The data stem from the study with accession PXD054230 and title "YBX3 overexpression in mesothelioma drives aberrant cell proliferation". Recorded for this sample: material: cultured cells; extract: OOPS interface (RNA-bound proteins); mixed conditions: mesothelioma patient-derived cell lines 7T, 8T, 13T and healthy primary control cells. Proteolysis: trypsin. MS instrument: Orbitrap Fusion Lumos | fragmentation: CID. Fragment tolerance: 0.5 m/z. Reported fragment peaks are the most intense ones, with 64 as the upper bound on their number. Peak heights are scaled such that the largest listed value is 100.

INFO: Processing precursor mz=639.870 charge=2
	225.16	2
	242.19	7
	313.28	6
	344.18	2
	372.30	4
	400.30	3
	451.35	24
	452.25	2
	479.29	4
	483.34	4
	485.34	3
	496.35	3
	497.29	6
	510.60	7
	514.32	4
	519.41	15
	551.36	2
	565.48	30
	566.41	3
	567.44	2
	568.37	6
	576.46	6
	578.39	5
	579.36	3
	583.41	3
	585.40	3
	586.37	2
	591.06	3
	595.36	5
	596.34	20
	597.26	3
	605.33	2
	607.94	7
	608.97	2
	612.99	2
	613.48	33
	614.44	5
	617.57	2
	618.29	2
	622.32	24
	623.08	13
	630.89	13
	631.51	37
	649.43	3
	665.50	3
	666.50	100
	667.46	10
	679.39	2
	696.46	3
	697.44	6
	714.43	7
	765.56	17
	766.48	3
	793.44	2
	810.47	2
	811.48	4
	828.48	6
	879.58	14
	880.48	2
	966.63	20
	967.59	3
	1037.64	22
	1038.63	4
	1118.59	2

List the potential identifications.
1. LQASNVTNK(tmtpro) (0.99)

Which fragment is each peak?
{"666.50": "y(3)", "613.48": "b(6)", "565.48": "y(2)", "451.35": "y(1)", "1037.64": "y(7)", "596.34": "b(6)-NH3", "966.63": "y(6)", "765.56": "y(4)", "519.41": "y(7)++", "879.58": "y(5)", "630.89": "precursor-H2O++", "667.46": "y(3) 13C", "714.43": "b(7)", "242.19": "b(2)", "828.48": "b(8)", "697.44": "b(7)-NH3", "497.29": "b(5)-NH3", "313.28": "b(3)", "595.36": "b(6)-H2O", "614.44": "b(6) 13C", "1038.63": "y(7) 13C", "372.30": "a(4)", "514.32": "b(5)", "811.48": "b(8)-NH3", "566.41": "y(2) 13C", "649.43": "y(3)-NH3", "583.41": "y(8)++", "696.46": "b(7)-H2O", "597.26": "b(6)-NH3 13C", "967.59": "y(6) 13C", "496.35": "b(5)-H2O", "400.30": "b(4)", "585.40": "a(6)", "766.48": "y(4) 13C", "880.48": "y(5) 13C", "225.16": "b(2)-NH3", "810.47": "b(8)-H2O", "452.25": "y(1) 13C"}

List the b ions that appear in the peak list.
b2, b3, b4, b5, b6, b7 and b8.

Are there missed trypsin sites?
No missed sites.

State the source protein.
RNA-binding protein Raly (RALY, Q9UKM9), residues 5 to 13.

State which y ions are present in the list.
y1, y2, y3, y4, y5, y6, y7 and y8.